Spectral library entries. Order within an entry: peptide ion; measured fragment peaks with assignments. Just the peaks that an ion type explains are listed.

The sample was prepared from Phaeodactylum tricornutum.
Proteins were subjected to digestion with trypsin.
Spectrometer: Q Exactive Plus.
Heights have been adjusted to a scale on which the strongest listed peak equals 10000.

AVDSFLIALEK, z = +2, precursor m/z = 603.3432
mz:84.045 ab:331 = immonium E-H2O
mz:84.081 ab:626 = immonium K-NH3
mz:86.097 ab:3987 = immonium L/I
mz:102.055 ab:333 = immonium E
mz:120.080 ab:1564 = immonium F
mz:129.102 ab:911 = y1-H2O
mz:130.086 ab:400 = y1-NH3
mz:143.117 ab:10000 = a2
mz:147.112 ab:872 = y1
mz:157.133 ab:242 = internal IA-CO
mz:171.112 ab:3115 = b2
mz:175.071 ab:341 = internal DS-CO
mz:185.127 ab:500 = internal IA
mz:199.179 ab:322 = internal LI-CO
mz:203.065 ab:471 = internal DS
mz:215.101 ab:291 = internal VD
mz:227.174 ab:330 = internal LI
mz:235.106 ab:283 = internal SF
mz:243.131 ab:259 = internal LE
mz:258.143 ab:690 = a3
mz:276.154 ab:766 = y2
mz:286.138 ab:762 = b3
mz:298.210 ab:522 = internal LIA
mz:332.122 ab:906 = internal DSF-H2O
mz:348.190 ab:407 = internal SFL
mz:350.133 ab:957 = internal DSF
mz:355.159 ab:217 = b4-H2O
mz:389.237 ab:894 = y3
mz:460.274 ab:1844 = y4
mz:463.216 ab:1134 = internal DSFL
mz:573.357 ab:1184 = y5
mz:686.440 ab:1207 = y6
mz:833.507 ab:616 = y7
mz:920.538 ab:725 = y8
mz:1035.565 ab:1885 = y9
Reliability: near certain, 99%

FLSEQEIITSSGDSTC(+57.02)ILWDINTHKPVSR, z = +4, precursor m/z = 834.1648
mz:233.163 ab:6110 = a2
mz:243.144 ab:2416 = b2-H2O
mz:261.157 ab:3114 = b2
mz:458.269 ab:10000 = y4
mz:474.181 ab:2260 = internal SEQE
mz:526.304 ab:2086 = y9²⁺
mz:586.360 ab:3014 = y5
mz:676.855 ab:5176 = y11²⁺
mz:733.400 ab:4423 = y12²⁺
mz:789.932 ab:2613 = y13²⁺
mz:790.432 ab:2819 = y13²⁺ iso1
mz:847.414 ab:4492 = b7
mz:869.947 ab:3507 = y14²⁺
mz:920.468 ab:2408 = y15²⁺
mz:938.503 ab:3444 = y8
mz:963.984 ab:2359 = y16²⁺
mz:964.486 ab:3149 = y16²⁺ iso1
mz:1021.494 ab:3378 = y17²⁺
mz:1050.014 ab:3163 = y18²⁺
mz:1051.588 ab:2686 = y9
mz:1093.536 ab:2422 = y19²⁺
mz:1166.619 ab:4304 = y10
mz:1187.569 ab:3290 = y21²⁺
mz:1352.708 ab:4427 = y11
mz:1465.778 ab:2543 = y12
Reliability: near certain, 99%

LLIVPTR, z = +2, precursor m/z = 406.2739
mz:70.066 ab:1444 = immonium P
mz:72.081 ab:781 = immonium V
mz:74.061 ab:133 = immonium T
mz:86.097 ab:10000 = immonium L/I
mz:112.087 ab:118 = immonium R-NH3
mz:158.092 ab:160 = y1-NH3
mz:175.119 ab:1421 = y1
mz:185.165 ab:578 = internal IV-CO
mz:199.108 ab:168 = internal PT
mz:199.180 ab:3433 = a2
mz:213.160 ab:204 = internal IV
mz:227.175 ab:1926 = b2
mz:259.139 ab:114 = y2-NH3
mz:340.258 ab:157 = b3
mz:356.192 ab:866 = y3-NH3
mz:373.219 ab:1851 = y3
mz:455.261 ab:108 = y4-NH3
mz:472.287 ab:1428 = y4
mz:585.371 ab:2800 = y5
mz:698.455 ab:378 = y6
Reliability: very likely, 90%
Next best: LILVPTR - long shot, 5%